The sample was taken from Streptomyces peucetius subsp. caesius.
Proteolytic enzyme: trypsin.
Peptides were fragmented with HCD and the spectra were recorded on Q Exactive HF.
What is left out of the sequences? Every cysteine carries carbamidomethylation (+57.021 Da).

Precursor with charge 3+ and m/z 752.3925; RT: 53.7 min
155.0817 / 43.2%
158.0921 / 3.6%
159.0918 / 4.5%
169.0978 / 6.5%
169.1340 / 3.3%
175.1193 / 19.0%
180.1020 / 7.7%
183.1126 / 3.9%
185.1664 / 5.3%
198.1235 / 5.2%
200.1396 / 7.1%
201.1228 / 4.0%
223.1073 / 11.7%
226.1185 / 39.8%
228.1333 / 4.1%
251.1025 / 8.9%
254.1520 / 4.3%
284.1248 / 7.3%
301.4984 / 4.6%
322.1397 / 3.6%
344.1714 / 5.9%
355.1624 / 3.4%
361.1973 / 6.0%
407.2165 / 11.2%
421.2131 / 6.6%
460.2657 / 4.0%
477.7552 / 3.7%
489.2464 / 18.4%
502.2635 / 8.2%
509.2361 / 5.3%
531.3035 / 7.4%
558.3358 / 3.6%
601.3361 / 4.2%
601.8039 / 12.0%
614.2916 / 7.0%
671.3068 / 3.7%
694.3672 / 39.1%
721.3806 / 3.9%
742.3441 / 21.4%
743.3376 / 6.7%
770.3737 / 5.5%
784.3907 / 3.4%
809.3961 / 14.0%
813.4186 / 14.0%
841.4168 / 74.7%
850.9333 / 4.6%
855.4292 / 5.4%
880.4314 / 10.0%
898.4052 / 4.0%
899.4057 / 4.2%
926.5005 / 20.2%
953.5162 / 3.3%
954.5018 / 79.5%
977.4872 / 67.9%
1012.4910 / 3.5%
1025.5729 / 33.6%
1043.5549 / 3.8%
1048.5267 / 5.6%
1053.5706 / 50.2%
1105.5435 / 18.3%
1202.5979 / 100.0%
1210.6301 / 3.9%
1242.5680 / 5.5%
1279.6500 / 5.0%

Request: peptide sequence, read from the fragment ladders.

The precursor is at m/z 752.3925, its charge is 3+, and its neutral mass is 2254.156 Da.

y series read C-terminus first; origin at water plus a proton (19.018):
y1 175.1193: +156.1015 = R
y2 361.1973: +186.0780 = W
y3 460.2657: +99.0684 = V
y4 531.3035: +71.0378 = A
y5 694.3672: +163.0637 = Y
y6 809.3961: +115.0289 = D
y7 880.4314: +71.0353 = A
y8 977.4872: +97.0558 = P
y9 1048.5267: +71.0395 = A
y10 1105.5435: +57.0168 = G
y11 1202.5979: +97.0544 = P
Gap from the last y ion to MH+: 1052.57 = a gap, left open

b ions: N-terminus first, starting mass one proton (1.007):
b ion 228.1333: +227.1260 = a gap, perhaps A + R, or L/I + N, or Q + V
b ion 614.2916: +386.1583 = a gap, left open
b ion 742.3441: +128.0525 = a gap, perhaps Q, or A + G
b ion 841.4168: +99.0727 = V
b ion 954.5018: +113.0850 = L/I
b ion 1053.5706: +99.0688 = V

These singly charged ions give only part of the sequence: {227.1260}{386.1583}{128.0525}VLVPGAPADYAVWR. L = Leu or Ile.

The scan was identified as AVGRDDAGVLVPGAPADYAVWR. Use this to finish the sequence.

The gap of 227.1260 is AVG, calculated 227.127.
The gap of 386.1583 is RDD, calculated 386.155.
The gap of 128.0525 is AG, calculated 128.059.
Its calculated mass is 2254.149 Da, and the precursor gives 2254.156.

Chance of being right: 0.99
Peak assignments: 175.12 y1; 361.20 y2; 460.27 y3; 531.30 y4; 694.37 y5; 809.40 y6; 880.43 y7; 977.49 y8; 489.25 y8^2; 1048.53 y9; 1105.54 y10; 1202.60 y11; 601.80 y11^2; 228.13 b3; 614.29 b6; 742.34 b8; 841.42 b9; 421.21 b9^2; 954.50 b10; 477.76 b10^2; 1053.57 b11; 158.09 y1-NH3; 344.17 y2-NH3; 200.14 a3; 813.42 a9; 926.50 a10; 1025.57 a11; 155.08 PG internal; 169.10 AP internal; 226.12 PGA internal; 254.15 VPG internal; 284.12 PAD internal; 355.16 APAD internal; 509.24 PGAPAD internal; 159.09 imm. W